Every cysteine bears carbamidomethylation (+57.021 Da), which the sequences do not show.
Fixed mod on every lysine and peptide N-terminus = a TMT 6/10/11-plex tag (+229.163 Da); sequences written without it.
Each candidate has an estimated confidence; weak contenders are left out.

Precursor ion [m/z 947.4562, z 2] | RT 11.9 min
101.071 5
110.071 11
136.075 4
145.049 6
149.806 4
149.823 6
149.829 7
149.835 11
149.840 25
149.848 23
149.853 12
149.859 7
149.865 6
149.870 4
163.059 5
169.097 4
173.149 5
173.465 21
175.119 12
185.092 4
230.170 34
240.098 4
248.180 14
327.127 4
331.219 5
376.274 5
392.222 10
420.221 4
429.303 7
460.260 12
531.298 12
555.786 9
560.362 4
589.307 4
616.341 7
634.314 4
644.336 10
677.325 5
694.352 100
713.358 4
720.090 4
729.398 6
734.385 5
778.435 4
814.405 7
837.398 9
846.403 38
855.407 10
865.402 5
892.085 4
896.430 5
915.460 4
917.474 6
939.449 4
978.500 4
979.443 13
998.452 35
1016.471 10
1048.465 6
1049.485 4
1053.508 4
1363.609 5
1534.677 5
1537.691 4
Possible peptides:
#1 TEAPTAN(+0.98)NTNTESSAR, 90%
Intensity explained: 18%
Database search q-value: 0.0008
Order taken from the database: P4-T5, A6-N7, T9-E12, S13-A15
Annotated peaks: y1 = 175.119; intact tag = 230.170; b1 = 331.219; y4 = 420.221; b2 = 460.260; b3 = 531.298; b5 = 729.398; y8 = 865.402; b7 = 915.460; y9 = 979.443; y13 = 1363.609

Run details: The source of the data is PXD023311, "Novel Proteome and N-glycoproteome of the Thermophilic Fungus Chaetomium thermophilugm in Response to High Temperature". Sampled organism(s): Thermochaetoides thermophila. Experimental condition: strain: CGMCC 3.17990; material: mycelium; medium: CCM medium; time: 3 days growth; temperature: 30, 50 and 55 °C mixed in one TMT set; fraction: 2. Digestion protease: trypsin. Peptides were fragmented with HCD and the spectra were recorded on Q Exactive Plus.